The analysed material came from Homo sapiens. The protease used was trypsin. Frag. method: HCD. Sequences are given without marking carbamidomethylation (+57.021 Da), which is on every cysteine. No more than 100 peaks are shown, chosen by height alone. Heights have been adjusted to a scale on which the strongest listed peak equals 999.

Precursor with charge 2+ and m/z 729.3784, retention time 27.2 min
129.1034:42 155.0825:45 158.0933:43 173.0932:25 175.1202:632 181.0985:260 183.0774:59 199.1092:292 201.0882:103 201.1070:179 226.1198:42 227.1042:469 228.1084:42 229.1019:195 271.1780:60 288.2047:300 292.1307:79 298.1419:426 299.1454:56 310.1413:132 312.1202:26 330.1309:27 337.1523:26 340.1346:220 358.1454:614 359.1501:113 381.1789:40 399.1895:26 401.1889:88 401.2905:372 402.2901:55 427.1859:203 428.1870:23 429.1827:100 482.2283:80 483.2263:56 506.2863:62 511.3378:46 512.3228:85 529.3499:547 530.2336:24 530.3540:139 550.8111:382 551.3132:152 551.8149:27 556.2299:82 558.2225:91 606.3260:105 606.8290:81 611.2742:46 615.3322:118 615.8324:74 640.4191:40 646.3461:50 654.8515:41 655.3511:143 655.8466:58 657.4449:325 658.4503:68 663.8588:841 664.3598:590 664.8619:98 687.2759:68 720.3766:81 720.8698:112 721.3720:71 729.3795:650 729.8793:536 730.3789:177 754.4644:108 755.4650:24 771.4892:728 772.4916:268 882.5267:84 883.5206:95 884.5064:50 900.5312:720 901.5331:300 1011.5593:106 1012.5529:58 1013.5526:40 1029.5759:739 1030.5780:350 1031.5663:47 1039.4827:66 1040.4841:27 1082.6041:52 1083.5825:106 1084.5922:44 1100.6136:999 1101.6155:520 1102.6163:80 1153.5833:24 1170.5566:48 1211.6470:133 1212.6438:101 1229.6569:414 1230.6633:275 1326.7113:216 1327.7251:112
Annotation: 158.09 (y1-NH3); 173.09 (int. EA-CO); 175.12 (y1); 183.08 (int. EA-H2O); 199.11 (int. PE-CO); 201.09 (int. EA); 201.11 (a2); 227.10 (int. PE); 228.11 (int. PE isotope); 229.10 (b2); 271.18 (y2-NH3); 288.20 (y2); 298.14 (int. PEA); 299.15 (int. PEA isotope); 312.12 (int. EAE-H2O); 330.13 (int. EAE); 340.13 (b3-H2O); 358.15 (b3); 359.15 (b3 isotope); 401.19 (a4); 401.29 (y3); 402.29 (y3 isotope); 427.19 (int. PEAE); 428.19 (int. PEAE isotope); 429.18 (b4); 506.29 (y8-H2O 2+); 511.34 (y4-H2O); 512.32 (y4-NH3); 529.35 (y4); 530.23 (a5); 530.35 (y4 isotope); 550.81 (y9 2+); 551.31 (y9 2+ isotope); 551.81 (y9 2+ 2nd isotope); 556.23 (int. PEAEE); 558.22 (b5); 606.33 (y10-H2O 2+); 606.83 (y10-H2O 2+ isotope); 615.33 (y10 2+); 615.83 (y10 2+ isotope); 640.42 (y5-NH3); 654.85 (y11-H2O 2+); 655.35 (y11-NH3 2+); 655.85 (y11-NH3 2+ isotope); 657.44 (y5); 658.45 (y5 isotope); 663.86 (y11 2+); 664.36 (y11 2+ isotope); 664.86 (y11 2+ 2nd isotope); 687.28 (b6); 720.38 (precursor-H2O 2+); 720.87 (precursor-NH3 2+); 721.37 (precursor-NH3 2+ isotope); 729.38 (precursor 2+); 729.88 (precursor 2+ isotope); 730.38 (precursor 2+ 2nd isotope); 754.46 (y6-NH3); 755.47 (y6-NH3 isotope); 771.49 (y6); 772.49 (y6 isotope); 882.53 (y7-H2O); 900.53 (y7); 901.53 (y7 isotope); 1011.56 (y8-H2O); 1029.58 (y8); 1030.58 (y8 isotope); 1082.60 (y9-H2O); 1083.58 (y9-NH3); 1084.59 (y9-NH3 isotope); 1100.61 (y9); 1101.62 (y9 isotope); 1102.62 (y9 2nd isotope); 1170.56 (b10); 1211.65 (y10-H2O); 1212.64 (y10-H2O isotope); 1229.66 (y10); 1230.66 (y10 isotope); 1326.71 (y11); 1327.73 (y11 isotope)
Call: MPEAEENKQIIR (confidence 99%)
Modified residues: none
Formula: C61H104N18O21S
Calculated mass: 1456.7344 Da
Error: +5.4 ppm
Matched intensity: 93%
Protein match: G1/S-specific cyclin-D1 (CCND1, P24385)
Residues: 168-179
Residues whose order the peaks leave open: none